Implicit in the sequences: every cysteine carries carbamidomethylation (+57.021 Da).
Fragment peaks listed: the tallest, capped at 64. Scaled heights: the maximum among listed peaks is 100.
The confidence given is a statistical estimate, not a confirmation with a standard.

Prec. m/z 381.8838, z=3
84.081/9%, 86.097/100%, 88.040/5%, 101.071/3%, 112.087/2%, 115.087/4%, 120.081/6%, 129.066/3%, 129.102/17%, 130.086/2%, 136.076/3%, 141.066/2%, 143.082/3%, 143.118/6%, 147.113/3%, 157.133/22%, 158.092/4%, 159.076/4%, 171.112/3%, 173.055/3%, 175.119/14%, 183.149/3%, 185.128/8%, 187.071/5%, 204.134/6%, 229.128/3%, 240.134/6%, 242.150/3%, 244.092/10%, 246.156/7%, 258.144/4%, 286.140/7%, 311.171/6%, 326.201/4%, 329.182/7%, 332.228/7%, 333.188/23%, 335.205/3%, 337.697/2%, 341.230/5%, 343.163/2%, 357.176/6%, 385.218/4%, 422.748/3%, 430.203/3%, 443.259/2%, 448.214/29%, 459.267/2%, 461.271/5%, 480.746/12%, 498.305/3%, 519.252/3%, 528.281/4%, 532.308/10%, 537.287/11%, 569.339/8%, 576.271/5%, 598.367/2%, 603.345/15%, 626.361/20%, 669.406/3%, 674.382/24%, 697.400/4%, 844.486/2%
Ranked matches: {"IADGLAAAEKGK": "99%"}
Molecular formula: C49H86N14O17 | Monoisotopic mass: 1142.6295 Da | Matched intensity: 59% | Cleavages seen: 10 of 11 | Order not fixed by the main ion series: I1-A2
Annotation:
* 86.097 = imm. L/I
* 674.382 = y7
* 157.133 = a2
* 129.102 = y1-H2O
* 603.345 = y6
* 532.308 = y5
* 244.092 = internal ADG
* 84.081 = imm. K-NH3
* 185.128 = b2
* 286.140 = internal DGL
* 332.228 = y3
* 329.182 = y7-NH3++
* 143.118 = internal GL-CO
* 204.134 = y2
* 357.176 = b4
* 88.040 = imm. D
* 461.271 = y4
* 187.071 = internal AD
* 258.144 = y5-NH3++
* 159.076 = internal AD-CO
* 115.087 = internal AA-CO
* 147.113 = y1
* 143.082 = internal AA
* 171.112 = internal GL
* 422.748 = y9++
* 242.150 = internal GLA
* 173.055 = internal DG
* 443.259 = y4-H2O
* 130.086 = y1-NH3
* 343.163 = internal AAAE
* 844.486 = y9
* 337.697 = y7++
Probable second peptide in the scan: ALRIDGADSAR, 3+, precursor 382.21. Ions: y1 175.119, y2 246.156, y3 333.188, b3 341.230, y4 448.214, y5 519.252, b5 569.339, y6 576.271, b6 626.361, b7 697.400

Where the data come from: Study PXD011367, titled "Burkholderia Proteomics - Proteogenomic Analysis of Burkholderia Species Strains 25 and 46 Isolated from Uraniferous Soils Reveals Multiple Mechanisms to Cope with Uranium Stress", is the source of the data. organism=Burkholderia sp. H5.7(2011). The sample: strain: SRS-46; genome: SAMN08567954; material: cells; treatment: uranyl nitrate; dose: 1000 µM uranium; time: 1 day; medium: 4 M medium with 0.04% yeast extract. Proteolytic enzyme: trypsin. Note that the instrument was Q Exactive.